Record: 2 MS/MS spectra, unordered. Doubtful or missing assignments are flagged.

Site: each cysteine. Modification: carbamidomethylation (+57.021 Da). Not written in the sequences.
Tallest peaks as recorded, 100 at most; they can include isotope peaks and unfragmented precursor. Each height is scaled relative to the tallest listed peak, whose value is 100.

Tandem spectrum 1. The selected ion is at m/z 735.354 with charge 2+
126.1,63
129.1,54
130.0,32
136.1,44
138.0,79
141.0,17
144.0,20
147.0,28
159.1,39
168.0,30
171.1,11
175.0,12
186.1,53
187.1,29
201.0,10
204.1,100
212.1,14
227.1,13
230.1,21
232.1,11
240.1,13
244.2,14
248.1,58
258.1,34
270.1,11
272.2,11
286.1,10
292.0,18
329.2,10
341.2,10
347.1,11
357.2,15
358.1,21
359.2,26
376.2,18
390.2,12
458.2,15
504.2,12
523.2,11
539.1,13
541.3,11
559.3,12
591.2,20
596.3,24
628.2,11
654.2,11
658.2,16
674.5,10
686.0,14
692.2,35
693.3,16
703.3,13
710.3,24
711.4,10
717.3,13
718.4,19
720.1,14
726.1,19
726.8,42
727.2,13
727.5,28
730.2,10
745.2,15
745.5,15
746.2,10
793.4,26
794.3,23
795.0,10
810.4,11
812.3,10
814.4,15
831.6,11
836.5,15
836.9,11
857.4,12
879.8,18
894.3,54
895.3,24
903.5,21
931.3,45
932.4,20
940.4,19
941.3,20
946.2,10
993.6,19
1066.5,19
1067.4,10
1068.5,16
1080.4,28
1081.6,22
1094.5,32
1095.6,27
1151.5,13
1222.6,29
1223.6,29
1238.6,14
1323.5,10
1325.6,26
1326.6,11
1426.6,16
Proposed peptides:
1. SRAE(+14.02)AESWYQTK (prob. 65%)
2. SR(+14.02)AEAESWYQTK (prob. 15%)
3. other (prob. 20%)
Positional isomers that this scan does not fully resolve.
Peaks accounted for (first sequence): 147.0 (y1 +K); 248.1 (y2 +T); 376.2 (y3 +Q); 812.3 (y6 +SWY); 941.3 (y7 +E); 692.2 (y11++); 244.2 (b2 +SR); 458.2 (b4 +AE(+14.02)); 658.2 (b6 +AE); 931.3 (b8 +SW); 1094.5 (b9 +Y); 1222.6 (b10 +Q); 1323.5 (b11 +T); 129.1 (y1-H2O); 230.1 (y2-H2O); 358.1 (y3-H2O); 359.2 (y3-NH3); 227.1 (b2-NH3); 1066.5 (a9); 726.8 (precursor-H2O++); 136.1 (Y immonium); 159.1 (W immonium); 932.4 (b8 iso1); 1095.6 (b9 iso1)

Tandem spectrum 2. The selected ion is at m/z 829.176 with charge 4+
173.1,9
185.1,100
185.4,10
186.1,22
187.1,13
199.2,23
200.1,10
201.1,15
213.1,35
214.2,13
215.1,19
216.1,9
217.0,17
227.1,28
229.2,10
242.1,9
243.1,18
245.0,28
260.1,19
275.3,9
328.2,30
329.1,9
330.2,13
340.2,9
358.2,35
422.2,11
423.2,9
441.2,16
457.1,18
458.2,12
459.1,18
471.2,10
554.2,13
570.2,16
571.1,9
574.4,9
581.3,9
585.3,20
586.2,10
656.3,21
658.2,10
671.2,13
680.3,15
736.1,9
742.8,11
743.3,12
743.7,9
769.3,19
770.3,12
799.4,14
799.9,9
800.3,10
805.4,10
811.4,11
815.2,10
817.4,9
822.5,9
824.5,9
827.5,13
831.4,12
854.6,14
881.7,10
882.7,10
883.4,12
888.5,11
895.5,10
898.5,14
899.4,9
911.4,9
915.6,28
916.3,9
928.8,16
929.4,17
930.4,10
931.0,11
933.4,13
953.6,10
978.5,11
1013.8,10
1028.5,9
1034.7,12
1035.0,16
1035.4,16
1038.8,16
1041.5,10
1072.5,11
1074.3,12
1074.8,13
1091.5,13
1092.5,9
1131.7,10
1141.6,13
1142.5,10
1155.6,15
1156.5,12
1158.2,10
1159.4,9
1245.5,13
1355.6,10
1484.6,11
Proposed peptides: no confident match

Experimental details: Origin (species): Homo sapiens. enzyme=trypsin. Fragment masses are of low resolution, good to about 0.5 m/z.